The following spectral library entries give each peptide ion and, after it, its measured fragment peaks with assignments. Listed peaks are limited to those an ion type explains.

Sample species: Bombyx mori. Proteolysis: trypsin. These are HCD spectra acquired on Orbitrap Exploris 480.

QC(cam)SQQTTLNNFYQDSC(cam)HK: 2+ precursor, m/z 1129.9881
BEGIN PEAKS
picco 198.09 int. 88 int SQ-H2O
picco 212.10 int. 78 int QT-H2O
picco 216.10 int. 380 int SQ
picco 230.11 int. 106 int QT
picco 257.13 int. 165 int QQ
picco 261.10 int. 135 a2
picco 266.16 int. 220 y2-H2O
picco 271.09 int. 175 b2-H2O
picco 272.07 int. 619 b2-NH3
picco 284.17 int. 470 y2
picco 289.10 int. 546 b2
picco 298.10 int. 75 int C(cam)H
picco 344.16 int. 166 int SQQ
picco 358.12 int. 311 b3-H2O
picco 359.10 int. 228 b3-NH3
picco 376.13 int. 460 b3
picco 444.20 int. 262 y3
picco 486.18 int. 292 b4-H2O
picco 487.17 int. 396 b4-NH3
picco 504.19 int. 411 b4
picco 531.24 int. 795 y4
picco 614.24 int. 222 b5-H2O
picco 615.22 int. 469 b5-NH3
picco 628.25 int. 114 y5-H2O
picco 632.25 int. 126 b5
picco 646.27 int. 661 y5
picco 715.28 int. 115 b6-H2O
picco 716.27 int. 294 b6-NH3
picco 733.30 int. 64 b6
picco 756.31 int. 148 y6-H2O
picco 757.30 int. 303 y6-NH3
picco 774.32 int. 475 y6
picco 816.33 int. 128 b7-H2O
picco 919.38 int. 96 y7-H2O
picco 929.42 int. 105 b8-H2O
picco 937.39 int. 840 y7
picco 1043.46 int. 80 b9-H2O
picco 1057.44 int. 73 y17-NH3 2+
picco 1066.45 int. 76 y8-H2O
picco 1084.46 int. 472 y8
picco 1120.99 int. 318 prec-H2O 2+
picco 1121.48 int. 504 prec-NH3 2+
picco 1181.48 int. 132 y9-NH3
picco 1198.50 int. 552 y9
picco 1294.53 int. 94 y10-H2O
picco 1295.52 int. 284 y10-NH3
picco 1305.56 int. 105 b11-NH3
picco 1312.55 int. 999 y10
picco 1408.61 int. 130 y11-NH3
picco 1425.63 int. 559 y11
picco 1508.68 int. 65 y12-H2O
picco 1509.66 int. 152 y12-NH3
picco 1526.68 int. 662 y12
picco 1609.73 int. 93 y13-H2O
picco 1610.70 int. 169 y13-NH3
picco 1627.73 int. 619 y13
picco 1710.73 int. 63 b14-H2O
picco 1755.80 int. 171 y14
picco 1866.83 int. 70 y15-NH3
picco 1953.86 int. 68 y16-NH3
picco 1970.88 int. 160 y16
END PEAKS
Confidence in the match: 99%

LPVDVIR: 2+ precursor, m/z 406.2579
BEGIN PEAKS
picco 86.10 int. 653 immonium L/I
picco 112.09 int. 45 immonium R-NH3
picco 158.09 int. 54 y1-NH3
picco 169.13 int. 631 int PV-CO
picco 175.12 int. 353 y1
picco 183.15 int. 144 a2
picco 185.17 int. 12 int VI-CO
picco 187.11 int. 15 int VD-CO
picco 197.13 int. 197 int PV
picco 211.15 int. 124 b2
picco 213.16 int. 11 int VI
picco 215.10 int. 14 int VD
picco 271.18 int. 59 y2-NH3
picco 288.20 int. 59 y2
picco 312.16 int. 104 int PVD
picco 314.17 int. 30 int VDV
picco 349.72 int. 566 y6 2+
picco 370.25 int. 12 y3-NH3
picco 387.27 int. 273 y3
picco 411.23 int. 49 int PVDV
picco 485.28 int. 25 y4-NH3
picco 502.30 int. 999 y4
picco 524.31 int. 11 b5
picco 601.37 int. 941 y5
picco 681.40 int. 24 y6-NH3
picco 698.42 int. 529 y6
END PEAKS
Confidence in the match: 99%